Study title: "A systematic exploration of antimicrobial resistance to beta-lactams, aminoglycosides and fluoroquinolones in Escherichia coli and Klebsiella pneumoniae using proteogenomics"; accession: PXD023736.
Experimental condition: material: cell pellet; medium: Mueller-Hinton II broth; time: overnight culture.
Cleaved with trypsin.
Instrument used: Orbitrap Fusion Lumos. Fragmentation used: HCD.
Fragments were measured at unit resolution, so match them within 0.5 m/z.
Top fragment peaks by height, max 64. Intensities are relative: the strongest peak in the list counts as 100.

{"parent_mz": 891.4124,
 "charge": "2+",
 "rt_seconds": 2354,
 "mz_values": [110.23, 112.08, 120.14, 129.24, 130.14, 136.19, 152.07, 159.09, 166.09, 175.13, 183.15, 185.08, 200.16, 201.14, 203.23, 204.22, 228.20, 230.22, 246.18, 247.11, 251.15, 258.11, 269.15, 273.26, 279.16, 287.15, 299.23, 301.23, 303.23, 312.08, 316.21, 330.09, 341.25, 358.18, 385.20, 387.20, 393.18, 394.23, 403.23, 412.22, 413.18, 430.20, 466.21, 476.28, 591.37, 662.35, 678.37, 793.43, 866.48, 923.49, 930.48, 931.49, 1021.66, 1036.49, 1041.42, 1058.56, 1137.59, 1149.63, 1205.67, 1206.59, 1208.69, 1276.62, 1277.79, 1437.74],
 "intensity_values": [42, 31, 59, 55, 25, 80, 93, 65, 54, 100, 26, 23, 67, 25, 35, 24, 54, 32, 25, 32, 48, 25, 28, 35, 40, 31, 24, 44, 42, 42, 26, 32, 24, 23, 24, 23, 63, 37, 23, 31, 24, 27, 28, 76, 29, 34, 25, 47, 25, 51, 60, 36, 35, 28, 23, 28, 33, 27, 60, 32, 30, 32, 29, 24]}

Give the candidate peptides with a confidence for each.
FMNLAFQHMADTAER - firm

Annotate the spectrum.
110.23: imm. H, 175.13: y1, 251.15: a2, 279.16: b2, 358.18: y3-17, 393.18: b3, 466.21: y8(2+), 476.28: y4, 591.37: y5, 662.35: y6, 793.43: y7, 930.48: y8, 931.49: y8 13C, 1041.42: y9-17, 1058.56: y9, 1205.67: y10, 1206.59: y10 13C, 1276.62: y11, 1277.79: y11 13C

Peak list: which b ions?
b2 and b3.